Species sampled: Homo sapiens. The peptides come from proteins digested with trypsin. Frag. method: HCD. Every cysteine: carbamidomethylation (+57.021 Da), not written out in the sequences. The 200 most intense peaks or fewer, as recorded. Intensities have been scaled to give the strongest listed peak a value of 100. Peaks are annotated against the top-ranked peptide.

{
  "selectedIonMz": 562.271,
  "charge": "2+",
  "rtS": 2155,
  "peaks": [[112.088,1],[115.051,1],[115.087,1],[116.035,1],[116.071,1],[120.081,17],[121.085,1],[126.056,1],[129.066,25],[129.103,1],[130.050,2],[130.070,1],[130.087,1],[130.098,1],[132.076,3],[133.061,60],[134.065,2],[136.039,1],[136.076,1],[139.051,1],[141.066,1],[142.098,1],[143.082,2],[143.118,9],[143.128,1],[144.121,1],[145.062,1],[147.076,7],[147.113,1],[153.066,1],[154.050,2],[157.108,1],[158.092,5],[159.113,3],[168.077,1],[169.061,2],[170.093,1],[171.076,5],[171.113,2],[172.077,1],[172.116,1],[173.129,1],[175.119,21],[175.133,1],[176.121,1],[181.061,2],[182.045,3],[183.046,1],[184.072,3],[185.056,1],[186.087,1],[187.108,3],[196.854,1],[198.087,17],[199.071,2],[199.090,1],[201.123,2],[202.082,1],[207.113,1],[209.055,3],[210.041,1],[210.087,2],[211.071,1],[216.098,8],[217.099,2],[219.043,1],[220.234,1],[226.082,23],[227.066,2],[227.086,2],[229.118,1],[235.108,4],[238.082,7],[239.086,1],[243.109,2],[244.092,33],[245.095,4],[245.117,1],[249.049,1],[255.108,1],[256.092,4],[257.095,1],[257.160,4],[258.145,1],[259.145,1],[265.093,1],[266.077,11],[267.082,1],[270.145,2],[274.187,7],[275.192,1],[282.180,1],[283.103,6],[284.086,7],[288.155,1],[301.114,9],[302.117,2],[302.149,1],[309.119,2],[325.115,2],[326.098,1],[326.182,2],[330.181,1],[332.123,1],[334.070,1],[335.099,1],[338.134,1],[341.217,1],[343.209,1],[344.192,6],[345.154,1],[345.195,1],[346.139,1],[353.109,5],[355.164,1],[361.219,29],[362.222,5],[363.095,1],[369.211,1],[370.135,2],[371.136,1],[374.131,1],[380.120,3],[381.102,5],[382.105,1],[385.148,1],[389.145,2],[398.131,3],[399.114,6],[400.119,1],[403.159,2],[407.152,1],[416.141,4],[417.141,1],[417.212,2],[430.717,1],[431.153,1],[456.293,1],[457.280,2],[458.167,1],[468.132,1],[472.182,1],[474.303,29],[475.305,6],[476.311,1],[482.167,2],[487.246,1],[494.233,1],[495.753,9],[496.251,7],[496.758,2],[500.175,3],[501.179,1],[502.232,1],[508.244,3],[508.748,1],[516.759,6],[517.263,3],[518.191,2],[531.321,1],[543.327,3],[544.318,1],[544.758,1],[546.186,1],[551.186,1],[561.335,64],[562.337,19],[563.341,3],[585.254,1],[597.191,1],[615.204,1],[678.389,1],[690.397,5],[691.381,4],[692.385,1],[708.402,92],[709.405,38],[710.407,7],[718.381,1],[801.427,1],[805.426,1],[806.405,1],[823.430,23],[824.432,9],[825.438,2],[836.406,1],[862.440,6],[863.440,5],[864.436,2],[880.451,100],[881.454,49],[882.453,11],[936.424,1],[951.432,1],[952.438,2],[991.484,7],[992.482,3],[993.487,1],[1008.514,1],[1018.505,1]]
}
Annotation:
175.119 → y1+ +R
274.187 → y2+ +V
361.219 → y3+ +S
474.303 → y4+ +L
708.402 → y6+ +FS
823.430 → y7+ +D
880.451 → y8+ +G
1008.514 → y9+ +Q
244.092 → b2+ +N[Deamidated]Q
301.114 → b3+ +G
416.141 → b4+ +D
157.108 → y1-H2O+
158.092 → y1-NH3+
257.160 → y2-NH3+
343.209 → y3-H2O+
344.192 → y3-NH3+
456.293 → y4-H2O+
457.280 → y4-NH3+
543.327 → y5-H2O+
690.397 → y6-H2O+
691.381 → y6-NH3+
805.426 → y7-H2O+
806.405 → y7-NH3+
862.440 → y8-H2O+
991.484 → y9-NH3+
495.753 → y9-H2O++
226.082 → b2-H2O+
227.066 → b2-NH3+
283.103 → b3-H2O+
284.086 → b3-NH3+
398.131 → b4-H2O+
399.114 → b4-NH3+
546.186 → b5-NH3+
216.098 → a2+
159.113 → internal SV-CO
173.129 → internal SL-CO
186.087 → internal QG
187.108 → internal SV
201.123 → internal SL
207.113 → internal FS-CO
217.099 → internal FS-H2O
235.108 → internal FS
270.145 → internal SLS-H2O
288.155 → internal SLS
407.152 → internal GDFS
112.088 → imm R-NH3
120.081 → imm F
121.085 → imm F isotope
176.121 → y1+ isotope
227.086 → b2-H2O+ isotope
245.095 → b2+ isotope
275.192 → y2+ isotope
302.117 → b3+ isotope
345.195 → y3-NH3+ isotope
362.222 → y3+ isotope
400.119 → b4-NH3+ isotope
417.141 → b4+ isotope
475.305 → y4+ isotope
476.311 → y4+ 2nd isotope
496.251 → y9-H2O++ isotope
496.758 → y9-H2O++ 2nd isotope
692.385 → y6-NH3+ isotope
709.405 → y6+ isotope
710.407 → y6+ 2nd isotope
824.432 → y7+ isotope
825.438 → y7+ 2nd isotope
863.440 → y8-H2O+ isotope
864.436 → y8-H2O+ 2nd isotope
881.454 → y8+ isotope
882.453 → y8+ 2nd isotope
992.482 → y9-NH3+ isotope
993.487 → y9-NH3+ 2nd isotope
ID: N[Deamidated]QGDFSLSVR, probability 0.70; else NQ[Deamidated]GDFSLSVR, probability 0.30
Positional isomers that this scan does not fully resolve.
Source protein: Tyrosine-protein phosphatase non-receptor type 6 (PTPN6, P29350) | Position in protein: 35-44 | Measured neutral mass: 1122.527 Da